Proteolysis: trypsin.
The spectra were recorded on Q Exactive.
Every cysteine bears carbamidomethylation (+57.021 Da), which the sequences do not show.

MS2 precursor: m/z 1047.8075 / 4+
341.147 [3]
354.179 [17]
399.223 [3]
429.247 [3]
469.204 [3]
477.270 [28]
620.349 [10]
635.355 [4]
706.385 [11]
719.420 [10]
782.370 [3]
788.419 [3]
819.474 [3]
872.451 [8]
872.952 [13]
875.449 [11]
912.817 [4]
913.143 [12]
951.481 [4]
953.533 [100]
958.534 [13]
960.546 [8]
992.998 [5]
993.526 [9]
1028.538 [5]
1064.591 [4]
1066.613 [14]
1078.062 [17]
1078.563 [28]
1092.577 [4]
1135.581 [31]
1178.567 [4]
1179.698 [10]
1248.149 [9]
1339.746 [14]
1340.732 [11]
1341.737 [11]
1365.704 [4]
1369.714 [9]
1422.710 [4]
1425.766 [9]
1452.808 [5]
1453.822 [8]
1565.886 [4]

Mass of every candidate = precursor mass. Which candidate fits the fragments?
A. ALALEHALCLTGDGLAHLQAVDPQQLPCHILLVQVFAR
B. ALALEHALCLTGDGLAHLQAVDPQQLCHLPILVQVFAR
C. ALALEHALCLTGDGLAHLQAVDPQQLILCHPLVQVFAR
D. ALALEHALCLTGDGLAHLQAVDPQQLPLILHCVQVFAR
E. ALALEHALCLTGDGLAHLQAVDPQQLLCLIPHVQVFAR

ALALEHALCLTGDGLAHLQAVDPQQLLCLIPHVQVFAR (E). Totals of matched b and y ions: 17 for A, 17 for B, 19 for C, 17 for D and 22 for E.

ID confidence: 0.99
Peak identities:
341.147  internal DPQ
354.179  internal PQQ
469.204  internal DPQQ
477.270  y8++
620.349  y5
635.355  b6
706.385  b7
719.420  y6
819.474  b8
872.451  b17++
872.952  b17++ iso1
912.817  b26+++
953.533  y8
992.998  b19++
1028.538  b20++
1064.591  a10
1066.613  y9
1078.062  b21++
1078.563  b21++ iso1
1092.577  b10
1135.581  b22++
1179.698  y10
1248.149  b24++
1339.746  y11
1365.704  b13
1422.710  b14
1452.808  y12
1453.822  y12 iso1
1565.886  y13